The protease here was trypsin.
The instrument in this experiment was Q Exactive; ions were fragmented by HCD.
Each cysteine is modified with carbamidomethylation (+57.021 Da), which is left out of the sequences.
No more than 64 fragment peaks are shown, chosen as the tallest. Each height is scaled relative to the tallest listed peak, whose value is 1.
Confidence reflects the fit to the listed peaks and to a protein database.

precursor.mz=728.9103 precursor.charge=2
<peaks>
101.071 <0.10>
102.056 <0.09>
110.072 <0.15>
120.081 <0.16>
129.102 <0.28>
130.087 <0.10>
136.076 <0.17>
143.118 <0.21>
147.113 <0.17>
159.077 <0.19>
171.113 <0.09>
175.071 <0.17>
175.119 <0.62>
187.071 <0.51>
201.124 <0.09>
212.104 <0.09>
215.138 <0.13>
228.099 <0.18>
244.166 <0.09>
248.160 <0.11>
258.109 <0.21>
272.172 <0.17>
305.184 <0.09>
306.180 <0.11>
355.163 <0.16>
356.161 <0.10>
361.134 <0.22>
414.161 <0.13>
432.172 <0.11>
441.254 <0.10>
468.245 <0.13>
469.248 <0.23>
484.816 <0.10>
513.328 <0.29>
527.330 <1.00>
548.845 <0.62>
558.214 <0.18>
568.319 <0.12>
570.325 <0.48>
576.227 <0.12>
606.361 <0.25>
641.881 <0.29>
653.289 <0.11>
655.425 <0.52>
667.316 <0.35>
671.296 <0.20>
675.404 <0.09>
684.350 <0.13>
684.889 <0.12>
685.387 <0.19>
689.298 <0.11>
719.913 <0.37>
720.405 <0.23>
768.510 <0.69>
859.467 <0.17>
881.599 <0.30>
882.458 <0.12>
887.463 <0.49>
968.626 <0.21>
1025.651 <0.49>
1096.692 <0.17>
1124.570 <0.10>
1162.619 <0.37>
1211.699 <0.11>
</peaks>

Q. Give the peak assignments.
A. y1 +R at 175.119; y5 at 527.330; y6 +K at 655.425; y7 +L at 768.510; y8 +L at 881.599; y9 +S at 968.626; y9^2 at 484.816; y10 +G at 1025.651; y10^2 at 513.328; y11 +A at 1096.692; y11^2 at 548.845; y12 +D at 1211.699; y12^2 at 606.361; y13^2 +A at 641.881; y14^2 +S at 685.387; b2 +SS at 175.071; b4 +AD at 361.134; b5 +A at 432.172; b7 +GS at 576.227; b3-H2O at 228.099; b5-H2O at 414.161; b7-H2O at 558.214; b8-H2O at 671.296; precursor-H2O^2 at 719.913; precursor-NH3^2 at 720.405; internal SA at 159.077; internal AD at 187.071; internal SL at 201.124; internal ADA at 258.109

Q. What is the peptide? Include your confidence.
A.
1) SSADAGSLLKPALAR, 99%

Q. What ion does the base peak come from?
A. The m/z 527.330 peak is y5, meaning the last 5 residues (PALAR), charge 1+.

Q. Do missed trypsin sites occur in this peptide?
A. No missed cleavages.

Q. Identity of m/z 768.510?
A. The m/z 768.510 peak is y7, meaning the last 7 residues (LKPALAR), charge 1+.

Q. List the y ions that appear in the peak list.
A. y1, y5, y6, y7, y8, y9, y10, y11, y12, y13 and y14.